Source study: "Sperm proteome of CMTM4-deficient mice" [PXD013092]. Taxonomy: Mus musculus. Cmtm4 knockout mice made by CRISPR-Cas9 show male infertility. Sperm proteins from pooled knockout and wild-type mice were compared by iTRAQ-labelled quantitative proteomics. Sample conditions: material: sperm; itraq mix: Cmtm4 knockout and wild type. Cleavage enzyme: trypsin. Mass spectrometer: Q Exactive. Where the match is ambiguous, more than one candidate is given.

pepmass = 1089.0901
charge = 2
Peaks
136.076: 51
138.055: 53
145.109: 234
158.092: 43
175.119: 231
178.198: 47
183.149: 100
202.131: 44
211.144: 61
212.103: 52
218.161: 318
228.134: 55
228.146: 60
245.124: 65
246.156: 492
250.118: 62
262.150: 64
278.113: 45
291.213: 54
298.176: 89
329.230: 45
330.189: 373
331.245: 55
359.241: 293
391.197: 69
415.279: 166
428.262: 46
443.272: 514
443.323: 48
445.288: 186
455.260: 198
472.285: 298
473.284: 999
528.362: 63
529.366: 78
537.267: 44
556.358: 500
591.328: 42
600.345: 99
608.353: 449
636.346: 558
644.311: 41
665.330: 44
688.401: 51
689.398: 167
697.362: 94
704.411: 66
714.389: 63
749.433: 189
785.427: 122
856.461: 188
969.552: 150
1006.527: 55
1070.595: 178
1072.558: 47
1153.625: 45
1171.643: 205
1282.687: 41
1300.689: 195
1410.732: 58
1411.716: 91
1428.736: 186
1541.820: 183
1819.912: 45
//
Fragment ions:
- 175.119: y1 +R
- 262.150: y2 +S
- 472.285: y4 +PL
- 600.345: y5 +Q
- 714.389: y6 +N
- 785.427: y7 +A
- 856.461: y8 +A
- 969.552: y9 +L
- 1070.595: y10 +T
- 1171.643: y11 +T
- 1300.689: y12 +E
- 1428.736: y13 +Q
- 1541.820: y14 +L
- 246.156: b1 +[+144.1021]-T
- 359.241: b2 +I
- 473.284: b3 +N
- 636.346: b4 +Y
- 749.433: b5 +L
- 1006.527: b7 +QE
- 158.092: y1-NH3
- 245.124: y2-NH3
- 455.260: y4-NH3
- 697.362: y6-NH3
- 1153.625: y11-H2O
- 1282.687: y12-H2O
- 1410.732: y13-H2O
- 1411.716: y13-NH3
- 218.161: a1
- 331.245: a2
- 445.288: a3
- 608.353: a4
- 183.149: internal-PL-CO
- 211.144: internal-PL
- 228.134: internal-IN
- 250.118: internal-NY-CO
- 278.113: internal-NY
- 298.176: internal-PLS
- 391.197: internal-INY
- 136.076: Y immonium
- 145.109: cleaved tag
Best candidate: [+144.1021]-TINYLQETTLAANQPLSR
Confidence in the match: 0.99
Could also be: none found
Theoretical neutral mass: 2176.1610 Da | Mass error: +2.1 ppm | Matched intensity: 73% | Peptide ends: one end was not made by the enzyme | Order not shown by the fragments: P15-L16